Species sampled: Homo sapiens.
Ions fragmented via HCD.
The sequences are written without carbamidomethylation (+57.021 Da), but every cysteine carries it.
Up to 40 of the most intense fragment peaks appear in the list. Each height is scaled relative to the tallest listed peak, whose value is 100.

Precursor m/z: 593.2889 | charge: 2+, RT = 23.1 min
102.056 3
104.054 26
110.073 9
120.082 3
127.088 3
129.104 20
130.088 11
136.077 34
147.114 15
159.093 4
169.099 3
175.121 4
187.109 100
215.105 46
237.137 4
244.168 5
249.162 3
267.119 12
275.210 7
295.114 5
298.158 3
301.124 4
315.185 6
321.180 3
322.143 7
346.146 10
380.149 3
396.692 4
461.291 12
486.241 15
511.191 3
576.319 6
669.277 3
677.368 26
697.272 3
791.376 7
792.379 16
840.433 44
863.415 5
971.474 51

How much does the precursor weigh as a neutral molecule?
Using (m/z − 1.00728) × 2, the mass is 1184.563 Da.

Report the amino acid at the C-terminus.
Lysine (K).

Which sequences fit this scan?
DVMYTDWKK
Match probability: 99%
Other contenders: -

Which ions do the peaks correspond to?
imm(M) = 104.054, y1-18 = 129.104, y1-17 = 130.088, imm(Y) = 136.077, y1 = 147.114, imm(W) = 159.093, a2 = 187.109, b2 = 215.105, int MY-28 = 267.119, y2 = 275.210, int MY = 295.114, int WK = 315.185, b3 = 346.146, int YTD = 380.149, y3 = 461.291, y7^2+ = 486.241, int MYTD = 511.191, y4 = 576.319, y5 = 677.368, y6 = 840.433, y7 = 971.474